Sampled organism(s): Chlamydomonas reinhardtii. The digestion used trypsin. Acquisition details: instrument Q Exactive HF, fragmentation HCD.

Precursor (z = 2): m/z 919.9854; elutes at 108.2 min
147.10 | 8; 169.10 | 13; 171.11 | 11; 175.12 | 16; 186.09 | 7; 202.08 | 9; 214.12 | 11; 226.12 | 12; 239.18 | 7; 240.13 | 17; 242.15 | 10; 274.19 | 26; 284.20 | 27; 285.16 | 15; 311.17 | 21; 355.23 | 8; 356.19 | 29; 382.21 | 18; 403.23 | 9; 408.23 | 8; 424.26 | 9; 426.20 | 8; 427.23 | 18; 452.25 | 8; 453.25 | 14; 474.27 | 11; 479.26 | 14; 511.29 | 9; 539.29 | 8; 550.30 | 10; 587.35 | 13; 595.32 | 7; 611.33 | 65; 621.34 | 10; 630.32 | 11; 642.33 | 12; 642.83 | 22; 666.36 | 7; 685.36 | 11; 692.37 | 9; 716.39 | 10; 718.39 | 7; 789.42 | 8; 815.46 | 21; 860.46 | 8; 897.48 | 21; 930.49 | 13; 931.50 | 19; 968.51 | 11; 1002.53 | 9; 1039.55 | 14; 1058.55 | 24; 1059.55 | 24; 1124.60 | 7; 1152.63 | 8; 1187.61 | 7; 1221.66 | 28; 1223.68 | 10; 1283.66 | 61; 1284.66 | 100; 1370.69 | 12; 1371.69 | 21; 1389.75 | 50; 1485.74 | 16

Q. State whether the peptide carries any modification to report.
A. No, none to report.

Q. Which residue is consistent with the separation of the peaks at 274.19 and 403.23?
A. The difference is 129.04, which corresponds to glutamate (E), residue mass 129.04.

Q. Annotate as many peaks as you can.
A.
ion	m/z
y12	1283.66
int GLAN	356.19
b3	284.20
y2	274.19
y10 13C	1059.55
y10	1058.55
y7	815.46
y1	175.12
y8	930.49
y5	587.35
y13	1370.69
y12++	642.33
b2	171.11
y4	474.27
int GLA	242.15
y6	716.39
y3	403.23
b4	355.23
b5-NH3	452.25
b6-NH3	539.29

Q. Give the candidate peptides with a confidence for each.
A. LGLANSPQGADVELAEVR (firm, 99%)